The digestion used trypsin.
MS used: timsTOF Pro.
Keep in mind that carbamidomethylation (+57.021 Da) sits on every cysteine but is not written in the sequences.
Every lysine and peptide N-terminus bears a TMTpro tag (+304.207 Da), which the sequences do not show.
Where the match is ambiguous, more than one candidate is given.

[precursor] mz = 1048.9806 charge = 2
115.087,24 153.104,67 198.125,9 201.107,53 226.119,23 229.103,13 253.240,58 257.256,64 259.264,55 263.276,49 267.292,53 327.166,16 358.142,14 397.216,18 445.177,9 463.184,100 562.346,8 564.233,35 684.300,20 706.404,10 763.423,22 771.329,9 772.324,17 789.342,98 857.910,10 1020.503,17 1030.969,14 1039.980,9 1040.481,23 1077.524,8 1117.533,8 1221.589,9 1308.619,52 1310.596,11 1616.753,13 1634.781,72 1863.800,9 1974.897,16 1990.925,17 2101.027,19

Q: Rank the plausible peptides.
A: GLSGSGPCGSGSPQTPMES
Reliability: 99%

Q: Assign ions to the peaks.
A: 463.184 [y4], 789.342 [y7], 1634.781 [b15], 1308.619 [b12], 564.233 [y5], 1040.481 [p-NH3^2], 226.119 [int(PQ)], 763.423 [b6], 684.300 [int(PQTPME)], 1020.503 [b8], 772.324 [y7-NH3], 327.166 [int(PQT)], 1974.897 [b18-NH3], 358.142 [int(PME)], 1616.753 [b15-H2O], 706.404 [b5], 1039.980 [p-H2O^2], 198.125 [int(PQ-CO)], 771.329 [y7-H2O], 1221.589 [b11], 445.177 [y4-H2O], 562.346 [b3], 1077.524 [b9]